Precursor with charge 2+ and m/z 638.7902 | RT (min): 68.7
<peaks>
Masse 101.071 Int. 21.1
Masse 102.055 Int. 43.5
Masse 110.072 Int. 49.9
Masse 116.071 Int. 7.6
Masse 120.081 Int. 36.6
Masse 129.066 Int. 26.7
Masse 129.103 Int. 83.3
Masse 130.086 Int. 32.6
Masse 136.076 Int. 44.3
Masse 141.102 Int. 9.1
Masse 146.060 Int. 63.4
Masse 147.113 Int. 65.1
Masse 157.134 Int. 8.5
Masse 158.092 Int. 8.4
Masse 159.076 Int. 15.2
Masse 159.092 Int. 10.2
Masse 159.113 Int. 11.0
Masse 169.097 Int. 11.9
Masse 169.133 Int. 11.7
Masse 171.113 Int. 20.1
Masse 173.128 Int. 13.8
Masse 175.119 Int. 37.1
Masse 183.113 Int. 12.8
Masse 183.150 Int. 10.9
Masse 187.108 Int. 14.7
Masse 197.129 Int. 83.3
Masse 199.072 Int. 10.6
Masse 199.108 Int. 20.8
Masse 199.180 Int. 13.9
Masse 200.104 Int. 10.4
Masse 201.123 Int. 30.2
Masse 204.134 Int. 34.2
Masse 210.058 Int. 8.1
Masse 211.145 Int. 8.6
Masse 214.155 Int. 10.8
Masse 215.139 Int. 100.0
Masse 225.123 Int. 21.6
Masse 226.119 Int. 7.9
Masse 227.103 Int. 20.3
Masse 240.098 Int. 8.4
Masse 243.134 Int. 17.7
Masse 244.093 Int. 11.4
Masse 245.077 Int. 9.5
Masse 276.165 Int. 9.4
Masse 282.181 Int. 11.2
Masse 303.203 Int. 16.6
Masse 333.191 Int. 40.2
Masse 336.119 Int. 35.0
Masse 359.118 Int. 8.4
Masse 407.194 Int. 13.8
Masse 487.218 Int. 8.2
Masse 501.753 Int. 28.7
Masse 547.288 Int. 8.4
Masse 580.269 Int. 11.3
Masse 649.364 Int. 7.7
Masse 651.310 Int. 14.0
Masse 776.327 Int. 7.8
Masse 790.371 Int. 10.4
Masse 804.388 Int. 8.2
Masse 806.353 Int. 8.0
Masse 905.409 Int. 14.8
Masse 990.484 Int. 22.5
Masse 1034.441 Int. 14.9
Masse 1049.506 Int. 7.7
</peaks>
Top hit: EIEDNEDVWK
Confidence in the match: 0.99
Modifications: none | Monoisotopic mass: 1275.5619 Da | Error: +3.1 ppm | Intensity explained: 34% | From protein: CXXC-type zinc finger protein 1 (cfp-1, Q9XUE7) | Order taken from the database: E1-I2, N5-E6, D7-V8
Matched peaks: 215.139 = a2 | 129.103 = y1-H2O | 147.113 = y1 | 102.055 = a1 | 333.191 = y2 | 130.086 = y1-NH3 | 225.123 = b2-H2O | 243.134 = b2 | 1034.441 = y8 | 905.409 = y7 | 790.371 = y6 | 159.092 = imm W | 547.288 = y4 | 359.118 = int. EDN

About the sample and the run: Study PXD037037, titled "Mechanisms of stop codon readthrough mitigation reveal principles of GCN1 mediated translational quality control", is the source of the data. The study's record names Caenorhabditis elegans and Homo sapiens. Cleavage enzyme: trypsin. Run on Q Exactive HF, fragmented with HCD.